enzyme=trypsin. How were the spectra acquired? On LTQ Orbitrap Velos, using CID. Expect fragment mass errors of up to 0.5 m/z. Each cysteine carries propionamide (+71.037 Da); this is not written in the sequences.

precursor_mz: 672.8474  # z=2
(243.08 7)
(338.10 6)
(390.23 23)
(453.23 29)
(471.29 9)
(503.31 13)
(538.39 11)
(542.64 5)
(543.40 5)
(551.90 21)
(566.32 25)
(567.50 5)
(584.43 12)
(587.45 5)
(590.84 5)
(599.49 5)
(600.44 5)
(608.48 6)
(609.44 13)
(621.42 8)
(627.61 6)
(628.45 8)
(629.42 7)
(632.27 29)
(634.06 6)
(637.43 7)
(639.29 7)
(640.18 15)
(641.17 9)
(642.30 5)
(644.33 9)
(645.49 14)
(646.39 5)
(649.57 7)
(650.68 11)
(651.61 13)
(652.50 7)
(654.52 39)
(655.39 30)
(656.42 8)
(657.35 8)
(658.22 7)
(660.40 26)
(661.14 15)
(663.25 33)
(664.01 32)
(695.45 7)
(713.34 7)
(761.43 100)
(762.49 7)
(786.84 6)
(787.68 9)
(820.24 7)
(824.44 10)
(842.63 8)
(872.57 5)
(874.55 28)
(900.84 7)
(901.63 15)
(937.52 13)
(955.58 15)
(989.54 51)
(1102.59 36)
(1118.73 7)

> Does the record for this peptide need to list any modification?
None to report.

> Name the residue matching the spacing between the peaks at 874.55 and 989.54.
A gap of 114.99 fits aspartate (D), residue mass 115.03.

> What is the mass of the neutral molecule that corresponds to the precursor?
It is 1343.680 Da, since (m/z − 1.00728) × 2 gives that value.

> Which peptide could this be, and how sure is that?
EIIDIEEINEK
ID confidence: 0.99

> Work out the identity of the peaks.
y3: 390.23
y4: 503.31
y5: 632.27
y6: 761.43
y7: 874.55
y8: 989.54
y9: 1102.59
y9(2+): 551.90
y10(2+): 608.48
b2: 243.08
b4: 471.29
b5: 584.43
b6: 713.34
b8: 955.58
b4-18: 453.23
b5-18: 566.32
b6-18: 695.45
b7-18: 824.44
b8-18: 937.52
b5-18 13C: 567.50
y6 13C: 762.49

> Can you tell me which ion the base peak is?
The peak at m/z 761.43 is y6: the last 6 residues (EEINEK), charge 1+.

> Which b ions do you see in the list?
b2, b4, b5, b6 and b8.

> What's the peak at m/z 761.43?
m/z 761.43 is assigned as y6, that is, the last 6 residues (EEINEK), charge 1+.

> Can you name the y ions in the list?
y3, y4, y5, y6, y7, y8, y9 and y10.